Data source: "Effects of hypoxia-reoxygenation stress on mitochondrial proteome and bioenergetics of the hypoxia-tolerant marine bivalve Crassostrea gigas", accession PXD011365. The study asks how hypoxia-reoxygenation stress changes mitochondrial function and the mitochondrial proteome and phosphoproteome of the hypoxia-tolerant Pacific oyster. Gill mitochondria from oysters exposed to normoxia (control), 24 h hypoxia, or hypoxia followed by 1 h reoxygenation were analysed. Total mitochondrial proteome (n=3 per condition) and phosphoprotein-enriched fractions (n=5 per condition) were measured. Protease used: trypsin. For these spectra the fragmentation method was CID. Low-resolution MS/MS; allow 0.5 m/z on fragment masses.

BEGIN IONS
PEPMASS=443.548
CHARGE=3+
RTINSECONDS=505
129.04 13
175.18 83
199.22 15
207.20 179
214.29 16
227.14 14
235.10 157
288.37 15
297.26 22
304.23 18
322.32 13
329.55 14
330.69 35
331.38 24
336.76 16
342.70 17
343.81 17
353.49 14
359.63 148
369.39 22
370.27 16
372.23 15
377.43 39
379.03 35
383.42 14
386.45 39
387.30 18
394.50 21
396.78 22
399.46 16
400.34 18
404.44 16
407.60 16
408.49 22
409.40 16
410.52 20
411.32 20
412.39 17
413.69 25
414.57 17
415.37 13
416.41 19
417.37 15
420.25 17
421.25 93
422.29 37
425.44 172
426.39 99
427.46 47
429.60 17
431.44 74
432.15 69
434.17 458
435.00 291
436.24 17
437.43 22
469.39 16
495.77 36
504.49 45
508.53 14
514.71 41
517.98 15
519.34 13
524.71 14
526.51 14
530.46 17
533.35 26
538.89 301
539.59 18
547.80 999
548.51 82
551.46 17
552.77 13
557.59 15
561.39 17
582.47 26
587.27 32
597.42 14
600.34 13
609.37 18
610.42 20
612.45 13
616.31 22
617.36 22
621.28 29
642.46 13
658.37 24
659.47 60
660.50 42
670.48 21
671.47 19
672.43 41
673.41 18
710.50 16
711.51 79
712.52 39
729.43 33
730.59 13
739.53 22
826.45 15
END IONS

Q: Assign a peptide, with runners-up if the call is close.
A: SFSQSMKEQTR (prob. 99%)

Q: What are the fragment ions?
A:
175.18: y1
533.35: y4
331.38: y5^2
396.78: y6^2
504.49: y8^2
547.80: y9^2
621.28: y10^2
235.10: b2
538.89: y9-18^2
359.63: y9-18^3
207.20: a2